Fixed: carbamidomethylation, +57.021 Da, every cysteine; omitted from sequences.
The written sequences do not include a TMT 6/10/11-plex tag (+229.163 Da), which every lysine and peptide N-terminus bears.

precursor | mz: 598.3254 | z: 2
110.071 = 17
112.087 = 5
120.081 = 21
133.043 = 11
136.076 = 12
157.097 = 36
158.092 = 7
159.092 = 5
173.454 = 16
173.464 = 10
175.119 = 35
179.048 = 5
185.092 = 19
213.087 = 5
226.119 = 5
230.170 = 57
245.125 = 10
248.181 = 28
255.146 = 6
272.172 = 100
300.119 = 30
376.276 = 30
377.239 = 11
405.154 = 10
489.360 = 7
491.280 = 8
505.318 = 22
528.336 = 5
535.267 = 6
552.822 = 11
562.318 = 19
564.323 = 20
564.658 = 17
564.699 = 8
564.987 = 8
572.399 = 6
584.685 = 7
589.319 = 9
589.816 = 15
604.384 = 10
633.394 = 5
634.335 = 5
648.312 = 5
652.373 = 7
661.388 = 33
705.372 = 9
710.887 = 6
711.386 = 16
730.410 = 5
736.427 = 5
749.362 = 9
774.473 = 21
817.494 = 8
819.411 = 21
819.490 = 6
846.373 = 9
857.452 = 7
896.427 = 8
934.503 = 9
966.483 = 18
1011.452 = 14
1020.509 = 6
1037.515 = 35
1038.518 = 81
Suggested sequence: FNAVLCSR [95%]
Modifications: only the fixed ones
Precursor error: -1.6 ppm
Explained intensity: 32%
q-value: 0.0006
From protein: Annexin A11 (ANXA11, P50995)
Species: Homo sapiens
Peaks accounted for:
110.071 = 17 = unassigned
112.087 = 5 = imm(R-NH3)
120.081 = 21 = imm(F)
133.043 = 11 = imm(C(cam))
136.076 = 12 = unassigned
157.097 = 36 = unassigned
158.092 = 7 = y1-NH3+
159.092 = 5 = unassigned
173.454 = 16 = unassigned
173.464 = 10 = unassigned
175.119 = 35 = y1+
179.048 = 5 = unassigned
185.092 = 19 = unassigned
213.087 = 5 = unassigned
226.119 = 5 = unassigned
230.170 = 57 = whole tag
245.125 = 10 = y2-NH3+
248.181 = 28 = unassigned
255.146 = 6 = unassigned
272.172 = 100 = unassigned
300.119 = 30 = unassigned
376.276 = 30 = unassigned
377.239 = 11 = b1+
405.154 = 10 = y3-NH3+
489.360 = 7 = unassigned
491.280 = 8 = b2+
505.318 = 22 = unassigned
528.336 = 5 = unassigned
535.267 = 6 = y4+
552.822 = 11 = unassigned
562.318 = 19 = b3+
564.323 = 20 = unassigned
564.658 = 17 = unassigned
564.699 = 8 = unassigned
564.987 = 8 = unassigned
572.399 = 6 = unassigned
584.685 = 7 = unassigned
589.319 = 9 = p-H2O++
589.816 = 15 = p-NH3++
604.384 = 10 = unassigned
633.394 = 5 = a4+
634.335 = 5 = y5+
648.312 = 5 = unassigned
652.373 = 7 = unassigned
661.388 = 33 = b4+
705.372 = 9 = y6+
710.887 = 6 = unassigned
711.386 = 16 = unassigned
730.410 = 5 = unassigned
736.427 = 5 = unassigned
749.362 = 9 = unassigned
774.473 = 21 = b5+
817.494 = 8 = unassigned
819.411 = 21 = y7+
819.490 = 6 = unassigned
846.373 = 9 = unassigned
857.452 = 7 = unassigned
896.427 = 8 = unassigned
934.503 = 9 = b6+
966.483 = 18 = unassigned
1011.452 = 14 = unassigned
1020.509 = 6 = unassigned
1037.515 = 35 = unassigned
1038.518 = 81 = unassigned

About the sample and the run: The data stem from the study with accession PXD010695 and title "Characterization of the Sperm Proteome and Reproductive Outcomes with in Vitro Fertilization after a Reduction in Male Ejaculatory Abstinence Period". In terms of species, the sample is from Homo sapiens. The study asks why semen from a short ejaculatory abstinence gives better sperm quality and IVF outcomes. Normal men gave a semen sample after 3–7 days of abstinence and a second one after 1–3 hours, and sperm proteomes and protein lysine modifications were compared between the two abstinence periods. Experimental condition: material: sperm from semen; clinical group: normal. Peptides were produced with trypsin as the protease. Note that the data were acquired on Orbitrap Fusion with HCD fragmentation.